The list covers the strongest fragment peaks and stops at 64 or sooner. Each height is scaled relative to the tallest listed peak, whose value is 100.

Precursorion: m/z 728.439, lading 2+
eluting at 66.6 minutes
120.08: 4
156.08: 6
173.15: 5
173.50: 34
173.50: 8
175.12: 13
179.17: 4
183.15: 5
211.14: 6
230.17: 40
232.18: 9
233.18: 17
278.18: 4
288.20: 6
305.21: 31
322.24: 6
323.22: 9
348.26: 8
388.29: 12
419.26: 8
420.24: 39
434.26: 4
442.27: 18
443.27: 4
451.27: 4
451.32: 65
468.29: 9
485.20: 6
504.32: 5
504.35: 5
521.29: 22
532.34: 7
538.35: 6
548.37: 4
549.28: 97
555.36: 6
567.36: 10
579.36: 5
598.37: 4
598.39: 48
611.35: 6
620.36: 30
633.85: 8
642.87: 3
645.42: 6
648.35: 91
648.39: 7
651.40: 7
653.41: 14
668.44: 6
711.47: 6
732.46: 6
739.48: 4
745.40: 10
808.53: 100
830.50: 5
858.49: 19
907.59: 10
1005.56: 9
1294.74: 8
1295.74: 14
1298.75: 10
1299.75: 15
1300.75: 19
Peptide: [TMTpro]-DEVPIFK[TMTpro]
Posterior probability: 95%
PTMs: a TMTpro tag on the N-terminus and a TMTpro tag on K7
Calculated mass: 1454.8630 Da
Intensity explained: 59%
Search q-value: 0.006
From protein: RING-type E3 ubiquitin transferase (Dzip3, D4A1V8)
Organism: Rattus norvegicus
Precursor neutral mass: 1454.863 Da
Order not shown by the fragments: none
Assignments:
y4: 808.53
b2: 549.28
b3: 648.35
y1: 451.32
y2: 598.39
b1: 420.24
tag ion: 305.21
a3: 620.36
a2: 521.29
b5: 858.49
y5: 907.59
b4: 745.40
b6: 1005.56
int(PI): 211.14
y3: 711.47
a5: 830.50
int(PI-CO): 183.15
imm F: 120.08

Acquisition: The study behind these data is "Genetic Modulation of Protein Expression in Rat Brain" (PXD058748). The origin of the sample is Rattus norvegicus. Sample details: material: whole brain. The protease used was trypsin. The measurements used Orbitrap Fusion as the mass spectrometer and HCD for fragmentation.